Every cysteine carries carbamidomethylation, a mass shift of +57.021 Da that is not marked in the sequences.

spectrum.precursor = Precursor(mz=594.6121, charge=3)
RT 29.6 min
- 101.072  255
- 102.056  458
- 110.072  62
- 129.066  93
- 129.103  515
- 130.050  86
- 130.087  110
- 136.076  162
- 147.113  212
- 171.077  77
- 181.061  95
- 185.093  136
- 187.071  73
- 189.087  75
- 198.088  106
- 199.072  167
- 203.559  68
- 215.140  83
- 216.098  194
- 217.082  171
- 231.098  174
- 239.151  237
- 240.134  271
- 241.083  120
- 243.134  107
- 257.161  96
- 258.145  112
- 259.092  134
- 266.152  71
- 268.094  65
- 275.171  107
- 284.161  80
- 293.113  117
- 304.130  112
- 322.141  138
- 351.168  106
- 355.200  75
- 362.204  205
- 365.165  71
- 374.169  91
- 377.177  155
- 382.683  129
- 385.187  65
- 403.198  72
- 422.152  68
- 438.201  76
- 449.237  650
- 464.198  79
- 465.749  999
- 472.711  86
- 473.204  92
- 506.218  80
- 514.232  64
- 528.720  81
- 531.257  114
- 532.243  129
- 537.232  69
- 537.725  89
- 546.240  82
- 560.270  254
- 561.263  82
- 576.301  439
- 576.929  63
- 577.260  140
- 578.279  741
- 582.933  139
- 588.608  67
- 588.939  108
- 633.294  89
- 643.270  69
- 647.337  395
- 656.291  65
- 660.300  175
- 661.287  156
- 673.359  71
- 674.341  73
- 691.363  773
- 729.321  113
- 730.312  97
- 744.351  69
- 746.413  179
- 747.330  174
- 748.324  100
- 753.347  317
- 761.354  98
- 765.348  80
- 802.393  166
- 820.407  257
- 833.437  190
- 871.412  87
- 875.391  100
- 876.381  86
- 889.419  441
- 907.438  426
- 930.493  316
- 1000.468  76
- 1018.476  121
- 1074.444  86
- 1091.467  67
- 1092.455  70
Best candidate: QKYEES(-18.01)QSELESSQK, 0.35; alternatively QKYEE(-18.01)SQSELESSQK, 0.30; alternatively QKYE(-18.01)ESQSELESSQK, 0.20
Precursor neutral mass: 1780.814 Da
Annotated peaks (best match):
m/z 147.11: y1
m/z 275.17: y2
m/z 362.20: y3
m/z 449.24: y4
m/z 578.28: y5
m/z 691.36: y6
m/z 820.41: y7
m/z 907.44: y8
m/z 257.16: b2
m/z 747.33: b6
m/z 374.17: b6(2+)
m/z 875.39: b7
m/z 438.20: b7(2+)
m/z 1091.47: b9
m/z 546.24: b9(2+)
m/z 129.10: y1-H2O
m/z 130.09: y1-NH3
m/z 258.15: y2-NH3
m/z 560.27: y5-H2O
m/z 673.36: y6-H2O
m/z 674.34: y6-NH3
m/z 802.39: y7-H2O
m/z 889.42: y8-H2O
m/z 1018.48: y9-NH3
m/z 239.15: b2-H2O
m/z 240.13: b2-NH3
m/z 403.20: b3-NH3
m/z 531.26: b4-H2O
m/z 532.24: b4-NH3
m/z 660.30: b5-H2O
m/z 661.29: b5-NH3
m/z 729.32: b6-H2O
m/z 730.31: b6-NH3
m/z 365.17: b6-H2O(2+)
m/z 472.71: b8-H2O(2+)
m/z 473.20: b8-NH3(2+)
m/z 1074.44: b9-NH3
m/z 537.23: b9-H2O(2+)
m/z 537.73: b9-NH3(2+)
m/z 101.07: a1
m/z 588.61: precursor-H2O(3+)
m/z 588.94: precursor-NH3(3+)
m/z 171.08: int. ES(-18.01)-CO
m/z 181.06: int. ES(-18.01)-H2O
m/z 189.09: int. SE-CO
m/z 198.09: int. S(-18.01)Q
m/z 199.07: int. ES(-18.01)
m/z 215.14: int. EL-CO
m/z 216.10: int. QS
m/z 217.08: int. SE
m/z 231.10: int. EE-CO
m/z 241.08: int. EE-H2O
m/z 243.13: int. EL
m/z 259.09: int. EE
m/z 293.11: int. YE
m/z 102.06: immonium E
m/z 136.08: immonium Y

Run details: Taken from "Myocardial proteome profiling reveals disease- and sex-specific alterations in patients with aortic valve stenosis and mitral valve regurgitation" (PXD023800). The sample was obtained from Homo sapiens. Experimental condition: run type: pooled QC; method: Q Exactive HF-X, label-free data-dependent acquisition, unfractionated. Protease: trypsin. Fragment ions were generated by HCD.